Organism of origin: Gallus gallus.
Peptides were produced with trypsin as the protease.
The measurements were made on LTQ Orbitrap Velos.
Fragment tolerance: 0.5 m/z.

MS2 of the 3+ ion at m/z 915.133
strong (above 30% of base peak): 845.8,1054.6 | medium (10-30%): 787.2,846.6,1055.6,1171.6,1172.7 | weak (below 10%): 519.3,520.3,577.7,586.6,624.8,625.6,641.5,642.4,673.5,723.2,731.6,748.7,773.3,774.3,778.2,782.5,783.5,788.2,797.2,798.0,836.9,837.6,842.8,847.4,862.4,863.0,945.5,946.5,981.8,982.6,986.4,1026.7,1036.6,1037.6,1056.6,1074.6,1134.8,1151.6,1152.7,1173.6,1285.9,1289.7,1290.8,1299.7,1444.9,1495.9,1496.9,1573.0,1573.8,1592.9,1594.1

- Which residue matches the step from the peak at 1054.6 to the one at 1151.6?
  Taking the difference yields 97.0, in agreement with proline (P), residue mass 97.1.

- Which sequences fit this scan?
  YSLGNHTPALPPPVQPEYPNGPEIR (0.99)

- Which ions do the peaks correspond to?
  586.6 y10^2, 748.7 y13^2, 773.3 b7, 774.3 b7 M+1, 782.5 y7, 783.5 y7 M+1, 787.2 b15^2, 797.2 y14^2, 845.8 y15^2, 945.5 y8, 946.5 y8 M+1, 981.8 b18^2, 1054.6 b10, 1055.6 b10 M+1, 1151.6 b11, 1152.7 b11 M+1, 1171.6 y10, 1172.7 y10 M+1, 1299.7 y11, 1444.9 b14, 1573.0 b15, 1573.8 b15 M+1, 1592.9 y14, 1594.1 y14 M+1

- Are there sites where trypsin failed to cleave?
  There are none.

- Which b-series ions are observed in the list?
  b7, b10, b11, b14, b15 and b18.